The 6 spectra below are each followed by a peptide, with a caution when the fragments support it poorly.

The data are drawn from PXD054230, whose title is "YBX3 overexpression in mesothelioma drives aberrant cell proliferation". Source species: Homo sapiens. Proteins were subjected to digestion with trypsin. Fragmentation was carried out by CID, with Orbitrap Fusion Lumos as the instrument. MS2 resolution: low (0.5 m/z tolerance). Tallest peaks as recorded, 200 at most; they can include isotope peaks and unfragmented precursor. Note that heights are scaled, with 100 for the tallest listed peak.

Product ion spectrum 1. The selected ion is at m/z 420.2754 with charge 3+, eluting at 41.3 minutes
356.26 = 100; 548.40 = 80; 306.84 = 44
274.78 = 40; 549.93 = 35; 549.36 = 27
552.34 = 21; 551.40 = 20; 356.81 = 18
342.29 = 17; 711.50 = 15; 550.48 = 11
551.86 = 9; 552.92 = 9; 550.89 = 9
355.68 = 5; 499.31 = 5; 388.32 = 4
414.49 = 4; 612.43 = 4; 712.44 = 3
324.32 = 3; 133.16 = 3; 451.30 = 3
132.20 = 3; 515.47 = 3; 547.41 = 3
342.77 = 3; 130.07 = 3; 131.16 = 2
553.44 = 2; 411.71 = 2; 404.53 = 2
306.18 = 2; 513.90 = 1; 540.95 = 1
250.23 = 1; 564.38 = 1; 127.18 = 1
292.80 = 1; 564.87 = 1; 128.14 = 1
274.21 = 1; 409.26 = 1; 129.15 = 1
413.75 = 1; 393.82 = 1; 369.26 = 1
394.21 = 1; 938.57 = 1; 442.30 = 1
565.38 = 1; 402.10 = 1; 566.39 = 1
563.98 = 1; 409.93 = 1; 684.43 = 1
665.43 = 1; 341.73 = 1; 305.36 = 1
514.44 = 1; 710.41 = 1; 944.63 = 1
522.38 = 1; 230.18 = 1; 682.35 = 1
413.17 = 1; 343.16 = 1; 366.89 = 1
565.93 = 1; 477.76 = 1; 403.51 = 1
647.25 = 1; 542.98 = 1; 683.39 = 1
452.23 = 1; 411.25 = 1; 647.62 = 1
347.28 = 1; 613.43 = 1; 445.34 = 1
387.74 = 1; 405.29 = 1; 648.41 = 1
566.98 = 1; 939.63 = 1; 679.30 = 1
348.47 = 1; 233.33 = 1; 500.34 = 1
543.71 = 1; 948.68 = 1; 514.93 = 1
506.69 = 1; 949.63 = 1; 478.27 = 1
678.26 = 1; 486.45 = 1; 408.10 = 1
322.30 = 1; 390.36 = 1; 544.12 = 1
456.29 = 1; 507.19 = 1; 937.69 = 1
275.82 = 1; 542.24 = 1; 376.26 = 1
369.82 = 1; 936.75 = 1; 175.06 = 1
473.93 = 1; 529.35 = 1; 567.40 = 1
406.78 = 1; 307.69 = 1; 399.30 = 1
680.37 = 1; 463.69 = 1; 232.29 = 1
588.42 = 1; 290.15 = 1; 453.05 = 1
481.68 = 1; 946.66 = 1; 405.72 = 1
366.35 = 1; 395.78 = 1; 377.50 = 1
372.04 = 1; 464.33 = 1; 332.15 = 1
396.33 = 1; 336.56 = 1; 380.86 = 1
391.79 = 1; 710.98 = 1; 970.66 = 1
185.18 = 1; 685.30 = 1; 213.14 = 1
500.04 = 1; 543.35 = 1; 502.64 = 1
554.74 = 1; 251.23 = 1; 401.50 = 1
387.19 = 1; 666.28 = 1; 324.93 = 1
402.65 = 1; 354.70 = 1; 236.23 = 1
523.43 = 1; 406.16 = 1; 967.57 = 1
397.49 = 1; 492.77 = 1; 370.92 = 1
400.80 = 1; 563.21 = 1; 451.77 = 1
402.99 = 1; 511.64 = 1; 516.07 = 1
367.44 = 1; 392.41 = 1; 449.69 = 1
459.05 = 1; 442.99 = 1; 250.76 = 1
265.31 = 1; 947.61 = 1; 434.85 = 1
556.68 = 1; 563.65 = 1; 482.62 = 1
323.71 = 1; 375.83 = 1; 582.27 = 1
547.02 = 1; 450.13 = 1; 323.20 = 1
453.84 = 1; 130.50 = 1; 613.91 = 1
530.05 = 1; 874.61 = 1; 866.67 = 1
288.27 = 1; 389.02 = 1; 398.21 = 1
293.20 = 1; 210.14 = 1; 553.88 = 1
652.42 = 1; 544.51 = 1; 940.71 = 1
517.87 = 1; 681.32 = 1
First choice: RVSVAVVPK[+304.2071] (high)
Theoretical neutral mass: 1257.8093 Da
Bond coverage: 4 of 8
Interpreted peaks: y1 +K[+304.2071] at 451.30, y2 +P at 548.40, y2^2 at 274.78, y3^2 +V at 324.32, y8^2 at 552.34, b6 at 612.43, b6^2 at 306.84, b7 +V at 711.50, b7^2 at 356.26, precursor-18^3 at 414.49, y2 13C at 549.36, b6 13C at 613.43, b7 13C at 712.44

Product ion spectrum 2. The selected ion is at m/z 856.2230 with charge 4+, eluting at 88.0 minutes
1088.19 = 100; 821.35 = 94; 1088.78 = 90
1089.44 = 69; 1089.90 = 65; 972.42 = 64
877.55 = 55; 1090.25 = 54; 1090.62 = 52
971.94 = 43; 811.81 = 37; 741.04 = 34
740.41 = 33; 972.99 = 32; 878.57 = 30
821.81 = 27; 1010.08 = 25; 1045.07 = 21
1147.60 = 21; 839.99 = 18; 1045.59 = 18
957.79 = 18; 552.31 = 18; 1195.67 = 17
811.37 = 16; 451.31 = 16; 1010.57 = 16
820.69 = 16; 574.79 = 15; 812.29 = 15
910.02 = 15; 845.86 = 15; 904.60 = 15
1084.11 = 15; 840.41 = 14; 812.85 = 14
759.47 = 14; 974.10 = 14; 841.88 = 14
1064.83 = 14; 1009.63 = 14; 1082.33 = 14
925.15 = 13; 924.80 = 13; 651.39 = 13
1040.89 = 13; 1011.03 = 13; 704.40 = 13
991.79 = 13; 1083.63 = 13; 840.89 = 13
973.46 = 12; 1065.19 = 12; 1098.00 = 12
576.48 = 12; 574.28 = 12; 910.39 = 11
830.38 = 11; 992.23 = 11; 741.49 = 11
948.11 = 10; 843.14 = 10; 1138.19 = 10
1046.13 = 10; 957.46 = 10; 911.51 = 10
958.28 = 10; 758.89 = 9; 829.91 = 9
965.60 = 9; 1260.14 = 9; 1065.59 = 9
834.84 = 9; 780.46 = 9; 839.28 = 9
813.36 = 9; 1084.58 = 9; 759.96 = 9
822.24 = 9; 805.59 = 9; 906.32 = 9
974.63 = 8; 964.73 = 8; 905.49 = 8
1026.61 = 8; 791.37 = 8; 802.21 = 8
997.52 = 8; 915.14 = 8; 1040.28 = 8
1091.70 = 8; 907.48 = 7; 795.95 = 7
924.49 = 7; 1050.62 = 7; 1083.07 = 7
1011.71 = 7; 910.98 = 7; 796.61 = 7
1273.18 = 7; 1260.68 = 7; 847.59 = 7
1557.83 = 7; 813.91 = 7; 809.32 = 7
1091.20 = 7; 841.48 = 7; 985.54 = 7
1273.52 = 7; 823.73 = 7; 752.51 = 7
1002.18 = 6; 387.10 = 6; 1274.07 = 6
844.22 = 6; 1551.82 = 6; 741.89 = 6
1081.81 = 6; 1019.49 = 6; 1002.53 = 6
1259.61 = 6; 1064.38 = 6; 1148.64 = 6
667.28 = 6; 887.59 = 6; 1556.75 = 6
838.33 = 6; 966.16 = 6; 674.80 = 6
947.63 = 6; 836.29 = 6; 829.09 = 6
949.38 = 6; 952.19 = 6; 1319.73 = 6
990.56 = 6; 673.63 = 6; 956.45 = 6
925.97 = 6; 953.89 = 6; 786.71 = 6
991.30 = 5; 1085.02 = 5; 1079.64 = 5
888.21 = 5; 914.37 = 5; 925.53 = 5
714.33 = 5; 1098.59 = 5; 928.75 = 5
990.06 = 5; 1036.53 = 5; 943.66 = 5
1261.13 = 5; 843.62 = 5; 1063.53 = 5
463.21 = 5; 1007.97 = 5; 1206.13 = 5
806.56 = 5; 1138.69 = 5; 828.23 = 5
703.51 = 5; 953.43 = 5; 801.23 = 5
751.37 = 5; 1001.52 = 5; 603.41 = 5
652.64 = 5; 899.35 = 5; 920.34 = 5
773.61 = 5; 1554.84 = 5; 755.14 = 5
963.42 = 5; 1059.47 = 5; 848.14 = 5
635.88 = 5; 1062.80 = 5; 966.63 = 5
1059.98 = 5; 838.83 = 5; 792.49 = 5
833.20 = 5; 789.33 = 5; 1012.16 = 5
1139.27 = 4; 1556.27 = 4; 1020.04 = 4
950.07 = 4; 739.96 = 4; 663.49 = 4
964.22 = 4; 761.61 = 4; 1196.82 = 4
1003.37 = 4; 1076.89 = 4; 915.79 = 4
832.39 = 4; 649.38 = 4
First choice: [+304.2071]-SALQSINEWAAQTTDGK[+304.2071]LPEVTK[+304.2071] with a sodium ion in place of a proton (+21.982 Da); the site is not settled (high)
Interpreted peaks: y1 +K[+304.2071] at 451.31, y2 +T at 552.31, y3 +V at 651.39, y4 +E at 780.46, y5 +P at 877.55, y8^2 +GK[+304.2071]L at 740.41, y11^2 +TTD[+21.9819] at 910.02, y13^2 +AQ at 1009.63, y14^2 +A at 1045.07, y15^2 +W at 1138.19, y17^2 +NE at 1260.14, b2 +[+304.2071]-SA at 463.21, b3 +L at 576.48, b4 +Q at 704.40, b5 +S at 791.37, b6 +I at 904.60, b8 +NE at 1147.60, b15^2 at 972.42, b5 13C at 792.49, y5 13C at 878.57, b6 13C at 905.49, b8 13C at 1148.64

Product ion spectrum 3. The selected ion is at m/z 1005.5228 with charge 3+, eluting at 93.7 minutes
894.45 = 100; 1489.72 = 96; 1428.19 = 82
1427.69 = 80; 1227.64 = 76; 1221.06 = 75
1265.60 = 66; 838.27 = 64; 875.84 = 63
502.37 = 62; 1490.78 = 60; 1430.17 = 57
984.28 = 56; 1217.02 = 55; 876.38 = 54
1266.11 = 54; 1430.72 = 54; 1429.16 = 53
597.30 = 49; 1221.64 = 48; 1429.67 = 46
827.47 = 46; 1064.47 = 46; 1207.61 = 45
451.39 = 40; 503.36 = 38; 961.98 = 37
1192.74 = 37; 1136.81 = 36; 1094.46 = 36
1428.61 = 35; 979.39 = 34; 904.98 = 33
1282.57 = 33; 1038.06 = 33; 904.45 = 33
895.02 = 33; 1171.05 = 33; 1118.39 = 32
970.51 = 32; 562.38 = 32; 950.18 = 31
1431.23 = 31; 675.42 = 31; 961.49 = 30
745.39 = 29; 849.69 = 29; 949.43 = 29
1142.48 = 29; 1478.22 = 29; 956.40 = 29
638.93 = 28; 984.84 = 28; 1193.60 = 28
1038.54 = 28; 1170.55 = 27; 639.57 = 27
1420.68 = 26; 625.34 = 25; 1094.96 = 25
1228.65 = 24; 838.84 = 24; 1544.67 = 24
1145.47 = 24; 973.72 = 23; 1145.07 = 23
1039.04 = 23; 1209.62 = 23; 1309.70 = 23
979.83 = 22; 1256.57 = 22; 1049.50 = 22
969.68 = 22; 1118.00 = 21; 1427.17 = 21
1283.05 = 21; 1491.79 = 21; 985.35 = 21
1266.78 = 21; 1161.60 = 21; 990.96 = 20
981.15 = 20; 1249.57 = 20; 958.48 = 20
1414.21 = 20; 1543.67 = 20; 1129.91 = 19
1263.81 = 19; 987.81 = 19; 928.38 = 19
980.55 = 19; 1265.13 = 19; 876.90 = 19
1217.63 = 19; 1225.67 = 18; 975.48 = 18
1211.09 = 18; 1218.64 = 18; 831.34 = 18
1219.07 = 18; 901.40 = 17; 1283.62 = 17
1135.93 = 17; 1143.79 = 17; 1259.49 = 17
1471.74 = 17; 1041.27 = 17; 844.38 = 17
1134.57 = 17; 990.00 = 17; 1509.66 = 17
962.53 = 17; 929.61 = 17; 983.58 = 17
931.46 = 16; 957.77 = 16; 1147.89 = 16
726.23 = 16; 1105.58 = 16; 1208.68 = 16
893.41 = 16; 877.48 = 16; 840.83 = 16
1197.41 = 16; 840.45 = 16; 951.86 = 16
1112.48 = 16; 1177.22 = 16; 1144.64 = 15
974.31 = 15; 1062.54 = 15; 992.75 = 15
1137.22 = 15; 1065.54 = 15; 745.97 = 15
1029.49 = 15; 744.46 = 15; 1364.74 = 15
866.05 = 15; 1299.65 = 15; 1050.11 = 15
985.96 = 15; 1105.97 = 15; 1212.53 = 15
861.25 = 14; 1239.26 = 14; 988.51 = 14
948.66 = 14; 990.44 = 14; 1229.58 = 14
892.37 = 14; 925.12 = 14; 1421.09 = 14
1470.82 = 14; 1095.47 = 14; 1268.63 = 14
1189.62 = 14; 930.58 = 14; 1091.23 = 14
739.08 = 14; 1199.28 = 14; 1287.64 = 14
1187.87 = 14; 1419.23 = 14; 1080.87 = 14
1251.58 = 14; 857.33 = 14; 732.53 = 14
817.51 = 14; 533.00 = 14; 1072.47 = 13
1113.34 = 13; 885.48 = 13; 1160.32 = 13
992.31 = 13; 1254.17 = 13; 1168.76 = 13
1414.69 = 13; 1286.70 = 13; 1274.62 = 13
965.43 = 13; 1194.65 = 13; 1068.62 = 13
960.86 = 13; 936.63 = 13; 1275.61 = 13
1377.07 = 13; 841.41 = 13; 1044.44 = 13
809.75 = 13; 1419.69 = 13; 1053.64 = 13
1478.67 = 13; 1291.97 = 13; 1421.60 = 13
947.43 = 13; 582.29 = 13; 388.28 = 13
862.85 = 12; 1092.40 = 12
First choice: [+304.2071]-GSLLGC[+57.0215]SIDITSAADSEAITFQK[+304.2071] + a sodium ion in place of a proton (+21.982 Da) (site open) (low)
Interpreted peaks: y1 +K[+304.2071] at 451.39, y4 +TFQ at 827.47, y8 at 1227.64, y9 +D[+21.9819] at 1364.74, y14^2 at 904.45, y15^2 +D at 961.98, y19^2 at 1171.05, b3 +[+304.2071]-GSL at 562.38, b4 +L at 675.42, b5 +G at 732.53, b6 +C[+57.0215] at 892.37, b7 +S at 979.39, b9 +ID at 1207.61, b15^2 at 894.45, b18^2 +SEA at 1038.06, b19^2 +I at 1094.46, b20^2 +T at 1145.07, b22^2 +FQ at 1282.57, b9 13C at 1208.68, y8 13C at 1228.65

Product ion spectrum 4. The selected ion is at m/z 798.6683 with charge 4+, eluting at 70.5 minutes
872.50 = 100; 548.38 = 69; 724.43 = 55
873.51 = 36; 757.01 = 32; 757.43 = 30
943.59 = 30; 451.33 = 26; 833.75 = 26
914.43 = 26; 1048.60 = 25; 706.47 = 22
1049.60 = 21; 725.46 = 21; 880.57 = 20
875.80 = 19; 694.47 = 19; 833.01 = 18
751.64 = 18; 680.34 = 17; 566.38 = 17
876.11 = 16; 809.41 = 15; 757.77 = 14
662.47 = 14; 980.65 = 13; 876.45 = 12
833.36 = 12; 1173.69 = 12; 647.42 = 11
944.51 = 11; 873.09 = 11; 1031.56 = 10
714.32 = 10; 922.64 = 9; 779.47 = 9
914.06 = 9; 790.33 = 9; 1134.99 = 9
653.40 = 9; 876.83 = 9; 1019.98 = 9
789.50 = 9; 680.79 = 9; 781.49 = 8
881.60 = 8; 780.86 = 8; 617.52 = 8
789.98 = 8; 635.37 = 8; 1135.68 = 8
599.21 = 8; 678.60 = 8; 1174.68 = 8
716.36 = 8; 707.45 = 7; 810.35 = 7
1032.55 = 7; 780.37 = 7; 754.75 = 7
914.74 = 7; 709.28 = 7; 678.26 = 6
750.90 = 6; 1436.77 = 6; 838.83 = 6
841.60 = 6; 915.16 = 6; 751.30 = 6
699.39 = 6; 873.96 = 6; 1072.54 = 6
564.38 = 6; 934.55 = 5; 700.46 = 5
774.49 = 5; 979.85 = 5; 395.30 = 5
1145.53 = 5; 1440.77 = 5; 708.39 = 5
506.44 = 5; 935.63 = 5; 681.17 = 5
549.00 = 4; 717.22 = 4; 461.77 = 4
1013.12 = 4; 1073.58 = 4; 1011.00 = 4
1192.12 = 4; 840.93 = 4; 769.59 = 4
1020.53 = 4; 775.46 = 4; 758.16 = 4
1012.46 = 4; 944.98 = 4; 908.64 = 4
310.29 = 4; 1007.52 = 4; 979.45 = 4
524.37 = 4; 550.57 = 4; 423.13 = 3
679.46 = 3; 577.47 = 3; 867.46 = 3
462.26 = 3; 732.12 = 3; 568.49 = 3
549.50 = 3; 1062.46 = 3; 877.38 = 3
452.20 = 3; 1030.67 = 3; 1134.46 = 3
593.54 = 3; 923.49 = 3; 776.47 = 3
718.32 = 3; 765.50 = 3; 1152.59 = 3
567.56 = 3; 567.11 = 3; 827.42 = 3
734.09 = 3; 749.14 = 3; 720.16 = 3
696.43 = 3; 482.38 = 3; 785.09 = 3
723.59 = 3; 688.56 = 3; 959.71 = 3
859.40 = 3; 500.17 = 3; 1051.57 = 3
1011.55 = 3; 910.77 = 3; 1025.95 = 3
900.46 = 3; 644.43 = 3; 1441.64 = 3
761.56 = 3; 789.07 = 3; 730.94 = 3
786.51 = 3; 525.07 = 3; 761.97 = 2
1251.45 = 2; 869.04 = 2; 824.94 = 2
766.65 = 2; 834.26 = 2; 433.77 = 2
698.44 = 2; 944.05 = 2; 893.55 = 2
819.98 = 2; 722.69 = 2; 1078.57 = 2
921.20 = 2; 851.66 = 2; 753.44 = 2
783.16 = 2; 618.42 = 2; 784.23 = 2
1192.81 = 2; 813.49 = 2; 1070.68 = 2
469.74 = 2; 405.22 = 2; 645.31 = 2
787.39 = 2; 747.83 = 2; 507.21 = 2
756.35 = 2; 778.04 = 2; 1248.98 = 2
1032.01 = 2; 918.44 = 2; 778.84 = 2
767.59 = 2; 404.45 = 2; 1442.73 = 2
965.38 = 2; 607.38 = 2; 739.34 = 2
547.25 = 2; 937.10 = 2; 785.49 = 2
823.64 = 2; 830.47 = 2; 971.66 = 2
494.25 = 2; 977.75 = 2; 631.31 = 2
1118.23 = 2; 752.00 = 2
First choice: [+304.2071]-Q[+0.9840]DLFAVDTQVGTVTSLTAGGSGGSWK[+304.2071] (high)
Theoretical neutral mass: 3190.6643 Da
Bond coverage: 7 of 25
Interpreted peaks: y1 +K[+304.2071] at 451.33, y3 +SW at 724.43, y4 +G at 781.49, y13^2 at 757.01, b3 +[+304.2071]-Q[+0.9840]DL at 662.47, b4 +F at 809.41, b5 +A at 880.57, y16-18^2 at 876.45, y3-18 or y12^2 at 706.47, y1 13C at 452.20, y3 13C at 725.46, b4 13C at 810.35, b5 13C at 881.60

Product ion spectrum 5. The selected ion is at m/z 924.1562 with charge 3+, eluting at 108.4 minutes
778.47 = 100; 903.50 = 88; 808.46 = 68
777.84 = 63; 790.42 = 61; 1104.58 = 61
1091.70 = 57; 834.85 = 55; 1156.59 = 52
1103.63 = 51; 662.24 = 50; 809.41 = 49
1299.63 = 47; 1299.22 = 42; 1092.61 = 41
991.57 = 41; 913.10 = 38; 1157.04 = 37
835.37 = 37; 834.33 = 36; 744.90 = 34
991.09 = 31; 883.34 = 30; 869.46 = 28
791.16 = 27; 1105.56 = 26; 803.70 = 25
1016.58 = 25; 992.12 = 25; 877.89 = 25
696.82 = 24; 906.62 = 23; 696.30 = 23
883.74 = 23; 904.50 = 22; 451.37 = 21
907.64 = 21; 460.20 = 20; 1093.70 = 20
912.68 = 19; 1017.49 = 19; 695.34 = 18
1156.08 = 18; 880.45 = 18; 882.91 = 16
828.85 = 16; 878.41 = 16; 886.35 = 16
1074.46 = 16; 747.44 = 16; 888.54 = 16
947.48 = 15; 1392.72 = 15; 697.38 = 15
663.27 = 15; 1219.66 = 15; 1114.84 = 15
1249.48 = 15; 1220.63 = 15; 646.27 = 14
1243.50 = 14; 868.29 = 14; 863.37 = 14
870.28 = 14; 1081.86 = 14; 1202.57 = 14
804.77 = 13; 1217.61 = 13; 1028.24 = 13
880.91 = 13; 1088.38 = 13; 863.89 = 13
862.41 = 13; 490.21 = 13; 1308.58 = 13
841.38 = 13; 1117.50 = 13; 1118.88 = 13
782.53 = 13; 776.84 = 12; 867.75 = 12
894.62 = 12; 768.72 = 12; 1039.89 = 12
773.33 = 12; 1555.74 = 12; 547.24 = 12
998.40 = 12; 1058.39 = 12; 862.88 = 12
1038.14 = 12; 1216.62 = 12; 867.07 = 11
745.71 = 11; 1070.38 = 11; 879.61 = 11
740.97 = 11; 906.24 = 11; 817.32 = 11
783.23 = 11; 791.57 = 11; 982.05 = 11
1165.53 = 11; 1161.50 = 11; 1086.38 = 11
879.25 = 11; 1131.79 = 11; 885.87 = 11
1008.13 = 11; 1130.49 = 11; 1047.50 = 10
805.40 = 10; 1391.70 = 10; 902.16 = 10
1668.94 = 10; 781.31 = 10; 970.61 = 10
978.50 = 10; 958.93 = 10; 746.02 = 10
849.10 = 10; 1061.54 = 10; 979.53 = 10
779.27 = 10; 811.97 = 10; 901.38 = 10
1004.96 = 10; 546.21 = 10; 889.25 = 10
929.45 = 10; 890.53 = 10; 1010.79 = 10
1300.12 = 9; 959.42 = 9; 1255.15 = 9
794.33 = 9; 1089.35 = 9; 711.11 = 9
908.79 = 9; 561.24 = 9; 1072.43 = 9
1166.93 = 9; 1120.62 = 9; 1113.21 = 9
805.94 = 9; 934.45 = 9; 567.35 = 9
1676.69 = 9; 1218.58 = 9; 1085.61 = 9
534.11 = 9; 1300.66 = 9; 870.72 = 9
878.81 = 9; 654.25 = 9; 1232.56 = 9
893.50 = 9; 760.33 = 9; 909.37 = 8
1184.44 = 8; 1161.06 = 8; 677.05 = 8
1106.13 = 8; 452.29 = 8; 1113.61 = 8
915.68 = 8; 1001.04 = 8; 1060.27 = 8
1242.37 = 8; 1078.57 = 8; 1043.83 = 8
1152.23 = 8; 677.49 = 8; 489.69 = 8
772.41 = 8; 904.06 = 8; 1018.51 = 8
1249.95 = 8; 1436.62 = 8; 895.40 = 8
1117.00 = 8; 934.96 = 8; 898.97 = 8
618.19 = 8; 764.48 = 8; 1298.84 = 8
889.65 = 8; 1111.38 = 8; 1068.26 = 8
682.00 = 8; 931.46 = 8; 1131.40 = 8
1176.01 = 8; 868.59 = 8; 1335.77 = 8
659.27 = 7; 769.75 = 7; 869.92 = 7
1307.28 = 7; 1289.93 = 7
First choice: [+304.2071]-DFQLIGIQDGYLSLLQDSGEVR (very high)
Theoretical neutral mass: 2769.4510 Da
Bond coverage: 16 of 21
Interpreted peaks: y4 at 460.20, y5 +S at 547.24, y6 +D at 662.24, y7 +Q at 790.42, y8 +L at 903.50, y9 +L at 1016.58, y10 +S at 1103.63, y11 +L at 1216.62, b2 +[+304.2071]-DF at 567.35, b3 +Q at 695.34, b4 +L at 808.46, b6 +IG at 978.50, b7 +I at 1091.70, b8 +Q at 1219.66, b10 +DG at 1391.70, b11^2 +Y at 777.84, b12^2 +L at 834.85, b15^2 +SLL at 991.09, b18^2 +QDS at 1156.59, b21^2 +GEV at 1298.84, y7-18 at 772.41, y10-18 at 1085.61, b21-18^2 at 1289.93, y18^2 or b15-18^2 at 982.05, y6 13C at 663.27, y9 13C at 1017.49, b7 13C at 1092.61

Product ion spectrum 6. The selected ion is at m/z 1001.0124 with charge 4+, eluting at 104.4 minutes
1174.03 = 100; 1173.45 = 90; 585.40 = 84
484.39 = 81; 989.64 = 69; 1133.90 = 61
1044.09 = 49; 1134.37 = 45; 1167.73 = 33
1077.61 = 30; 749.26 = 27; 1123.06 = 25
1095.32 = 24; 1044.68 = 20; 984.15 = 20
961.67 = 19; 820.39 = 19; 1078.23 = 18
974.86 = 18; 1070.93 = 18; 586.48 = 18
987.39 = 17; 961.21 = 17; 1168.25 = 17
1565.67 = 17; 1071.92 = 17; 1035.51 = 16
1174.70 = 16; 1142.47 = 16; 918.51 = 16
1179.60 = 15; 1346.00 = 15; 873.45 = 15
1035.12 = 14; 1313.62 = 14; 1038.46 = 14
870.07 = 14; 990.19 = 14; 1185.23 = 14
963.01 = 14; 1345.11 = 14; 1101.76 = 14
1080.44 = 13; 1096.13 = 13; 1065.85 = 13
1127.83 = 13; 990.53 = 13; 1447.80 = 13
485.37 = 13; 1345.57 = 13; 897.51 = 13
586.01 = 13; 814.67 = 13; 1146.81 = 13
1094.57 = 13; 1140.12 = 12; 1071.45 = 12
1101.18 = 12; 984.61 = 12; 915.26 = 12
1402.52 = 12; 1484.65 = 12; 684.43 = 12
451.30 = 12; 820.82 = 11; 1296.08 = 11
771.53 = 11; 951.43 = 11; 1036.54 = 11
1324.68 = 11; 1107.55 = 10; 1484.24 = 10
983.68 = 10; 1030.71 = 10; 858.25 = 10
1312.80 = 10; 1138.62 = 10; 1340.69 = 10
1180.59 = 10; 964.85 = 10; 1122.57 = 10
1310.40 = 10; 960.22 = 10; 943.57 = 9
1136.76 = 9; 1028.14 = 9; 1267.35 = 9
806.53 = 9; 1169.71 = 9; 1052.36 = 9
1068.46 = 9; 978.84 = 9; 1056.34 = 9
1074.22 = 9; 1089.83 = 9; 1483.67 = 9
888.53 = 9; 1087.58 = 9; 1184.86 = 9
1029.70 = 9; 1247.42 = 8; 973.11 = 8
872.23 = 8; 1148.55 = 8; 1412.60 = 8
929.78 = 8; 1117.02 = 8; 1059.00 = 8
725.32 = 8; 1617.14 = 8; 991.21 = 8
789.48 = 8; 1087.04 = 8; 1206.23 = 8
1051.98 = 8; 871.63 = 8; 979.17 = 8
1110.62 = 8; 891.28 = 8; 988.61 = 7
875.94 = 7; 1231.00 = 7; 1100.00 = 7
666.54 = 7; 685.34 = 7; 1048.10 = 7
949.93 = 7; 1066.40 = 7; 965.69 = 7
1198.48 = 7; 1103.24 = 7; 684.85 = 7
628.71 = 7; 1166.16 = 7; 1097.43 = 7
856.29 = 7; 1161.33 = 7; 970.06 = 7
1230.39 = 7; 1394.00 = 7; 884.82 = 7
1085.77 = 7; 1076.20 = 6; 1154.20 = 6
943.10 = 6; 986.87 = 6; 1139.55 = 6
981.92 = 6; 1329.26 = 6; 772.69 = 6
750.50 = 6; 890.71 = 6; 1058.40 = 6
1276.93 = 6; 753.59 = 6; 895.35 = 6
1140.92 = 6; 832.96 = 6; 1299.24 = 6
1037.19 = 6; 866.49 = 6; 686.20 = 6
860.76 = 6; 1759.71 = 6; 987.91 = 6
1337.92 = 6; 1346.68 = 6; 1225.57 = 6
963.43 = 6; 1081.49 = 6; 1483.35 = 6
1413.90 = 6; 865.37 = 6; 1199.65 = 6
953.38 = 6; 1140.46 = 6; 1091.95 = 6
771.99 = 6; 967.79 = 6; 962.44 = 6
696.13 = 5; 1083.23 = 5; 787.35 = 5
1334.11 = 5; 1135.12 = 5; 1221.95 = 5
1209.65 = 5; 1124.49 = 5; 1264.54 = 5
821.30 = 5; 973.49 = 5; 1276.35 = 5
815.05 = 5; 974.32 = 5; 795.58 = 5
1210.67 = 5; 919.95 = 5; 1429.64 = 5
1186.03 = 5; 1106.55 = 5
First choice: [+304.2071]-GK[+304.2071]N[+0.9840]QAFIEMNTEEAANTMVNYYTSVTPVLR (low); [+304.2071]-GK[+304.2071]NQAFIEMN[+0.9840]TEEAANTMVNYYTSVTPVLR (very low); [+304.2071]-GK[+304.2071]NQAFIEMNTEEAAN[+0.9840]TMVNYYTSVTPVLR (very low); [+304.2071]-GK[+304.2071]NQ[+0.9840]AFIEMNTEEAANTMVNYYTSVTPVLR (very low)
Positional isomers that this scan does not fully resolve.
Interpreted peaks, taking the likeliest candidate: y4 at 484.39, y5 +T at 585.40, y6 +V at 684.43, y7 +S at 771.53, y9 +YT at 1035.51, y11 +NY at 1312.80, y16^2 at 915.26, b15^2 at 1122.57, b16^2 +N at 1179.60, b19^2 +TMV at 1345.11, b20^2 +N at 1402.52, b21^2 +Y at 1483.67, y4 13C at 485.37, y9 13C at 1036.54